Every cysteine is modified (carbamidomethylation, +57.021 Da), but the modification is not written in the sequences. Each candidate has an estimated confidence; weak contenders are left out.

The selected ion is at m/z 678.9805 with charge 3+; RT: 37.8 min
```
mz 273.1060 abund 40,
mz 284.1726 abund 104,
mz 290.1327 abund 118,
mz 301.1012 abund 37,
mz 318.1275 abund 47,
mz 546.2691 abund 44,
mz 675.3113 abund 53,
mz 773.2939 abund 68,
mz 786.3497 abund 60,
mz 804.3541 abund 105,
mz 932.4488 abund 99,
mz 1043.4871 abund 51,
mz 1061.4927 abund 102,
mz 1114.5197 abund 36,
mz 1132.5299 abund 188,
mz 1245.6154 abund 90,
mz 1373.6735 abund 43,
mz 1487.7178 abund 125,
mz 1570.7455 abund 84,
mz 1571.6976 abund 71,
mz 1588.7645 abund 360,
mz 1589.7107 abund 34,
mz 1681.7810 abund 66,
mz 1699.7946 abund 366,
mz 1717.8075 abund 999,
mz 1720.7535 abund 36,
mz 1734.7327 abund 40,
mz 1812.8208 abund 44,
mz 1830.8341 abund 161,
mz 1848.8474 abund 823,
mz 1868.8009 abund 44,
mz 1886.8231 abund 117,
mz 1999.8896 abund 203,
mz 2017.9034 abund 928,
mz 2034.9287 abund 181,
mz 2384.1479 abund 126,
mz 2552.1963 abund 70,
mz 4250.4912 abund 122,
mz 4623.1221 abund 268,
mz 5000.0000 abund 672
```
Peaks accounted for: 284.1726 -> y2 | 804.3541 -> y6 | 932.4488 -> y7 | 1061.4927 -> y8 | 1132.5299 -> y9 | 1245.6154 -> y10 | 1373.6735 -> y11 | 1487.7178 -> y12 | 1588.7645 -> y13 | 1717.8075 -> y14 | 1848.8474 -> y15 | 318.1275 -> b2 | 786.3497 -> y6-H2O | 1043.4871 -> y8-H2O | 1114.5197 -> y9-H2O | 1570.7455 -> y13-H2O | 1699.7946 -> y14-H2O | 1830.8341 -> y15-H2O | 773.2939 -> b6-NH3 | 1734.7327 -> b14-NH3 | 290.1327 -> a2 | 2034.9287 -> parent
Sequences that fit:
1) WMETNQLAEKDEFEHK | firm
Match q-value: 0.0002
Stretches of unproven order: D11-E14, H15-K16

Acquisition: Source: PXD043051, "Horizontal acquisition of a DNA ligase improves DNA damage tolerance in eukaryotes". Sample origin: Adineta vaga. The proteins had been digested by trypsin. Instrument: timsTOF Pro.